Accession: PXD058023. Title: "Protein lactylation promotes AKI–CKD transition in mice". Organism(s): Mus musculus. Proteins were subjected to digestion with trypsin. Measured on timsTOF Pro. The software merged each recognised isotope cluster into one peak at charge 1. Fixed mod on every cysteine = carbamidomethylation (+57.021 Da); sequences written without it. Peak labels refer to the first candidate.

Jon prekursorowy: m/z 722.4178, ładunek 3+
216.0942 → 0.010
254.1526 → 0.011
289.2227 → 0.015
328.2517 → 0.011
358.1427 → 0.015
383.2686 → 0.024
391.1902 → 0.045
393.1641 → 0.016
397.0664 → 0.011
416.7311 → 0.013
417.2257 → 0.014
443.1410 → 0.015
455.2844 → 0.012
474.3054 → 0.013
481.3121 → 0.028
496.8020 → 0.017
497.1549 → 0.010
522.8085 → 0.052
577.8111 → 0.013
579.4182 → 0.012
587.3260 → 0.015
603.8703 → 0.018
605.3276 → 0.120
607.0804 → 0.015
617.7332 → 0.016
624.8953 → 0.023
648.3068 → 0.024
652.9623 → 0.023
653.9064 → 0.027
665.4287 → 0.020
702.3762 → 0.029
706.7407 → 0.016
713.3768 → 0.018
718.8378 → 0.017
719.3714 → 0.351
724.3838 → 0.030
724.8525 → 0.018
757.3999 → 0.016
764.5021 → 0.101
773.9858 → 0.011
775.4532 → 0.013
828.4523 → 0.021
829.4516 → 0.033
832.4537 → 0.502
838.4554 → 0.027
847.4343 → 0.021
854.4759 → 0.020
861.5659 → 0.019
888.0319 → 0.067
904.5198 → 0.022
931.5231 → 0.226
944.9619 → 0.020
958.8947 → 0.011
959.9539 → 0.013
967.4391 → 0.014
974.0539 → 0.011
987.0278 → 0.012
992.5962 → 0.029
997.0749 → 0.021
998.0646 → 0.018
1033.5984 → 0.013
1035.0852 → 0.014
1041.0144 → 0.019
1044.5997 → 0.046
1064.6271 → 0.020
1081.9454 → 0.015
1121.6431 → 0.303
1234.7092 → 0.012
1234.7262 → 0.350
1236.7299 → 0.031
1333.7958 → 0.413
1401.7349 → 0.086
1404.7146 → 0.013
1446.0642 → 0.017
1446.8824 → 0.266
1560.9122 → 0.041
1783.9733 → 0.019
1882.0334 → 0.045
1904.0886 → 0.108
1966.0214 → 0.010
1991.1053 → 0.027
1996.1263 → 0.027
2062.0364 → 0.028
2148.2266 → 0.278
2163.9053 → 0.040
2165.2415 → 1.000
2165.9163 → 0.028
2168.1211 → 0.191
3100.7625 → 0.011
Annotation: y3+ +ESR at 391.1902, y4+ +K(+86.04) at 605.3276, y5+ +N at 719.3714, y6+ +L at 832.4537, y6++ at 416.7311, y7+ +V at 931.5231, y8+ +I at 1044.5997, y8++ at 522.8085, y9++ +E at 587.3260, y11+ +PM at 1401.7349, y16+ at 1882.0334, y17++ +I at 998.0646, y18++ +A at 1033.5984, b4+ at 383.2686, b7+ +KPG at 665.4287, b8+ +V at 764.5021, b9+ +P at 861.5659, b10+ +M at 992.5962, b10++ at 496.8020, b11+ +E at 1121.6431, b12+ +I at 1234.7262, b13+ +V at 1333.7958, b14+ +L at 1446.8824, b15+ +N at 1560.9122, b16++ +K(+86.04) at 888.0319, b17+ +E at 1904.0886, b18+ +S at 1991.1053, prec+ at 2165.2415, int PGV at 254.1526, int PME at 358.1427, int EIVL at 455.2844
Call: VAIVKPGVPMEIVLNK(+86.04)ESR
Match probability: 0.90
Alternative assignments: -
Formula: C97H169N25O28S
Monoisotopic mass: 2164.2290 Da
Precursor error: +1.2 ppm
Share of listed intensity explained: 74%
Cleavages seen: 16 of 18
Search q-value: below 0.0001
Protein match: Hypoxia up-regulated protein 1 (Hyou1, Q9JKR6)
Neutral mass: 2164.232 Da
Order not fixed by the main ion series: K5-G7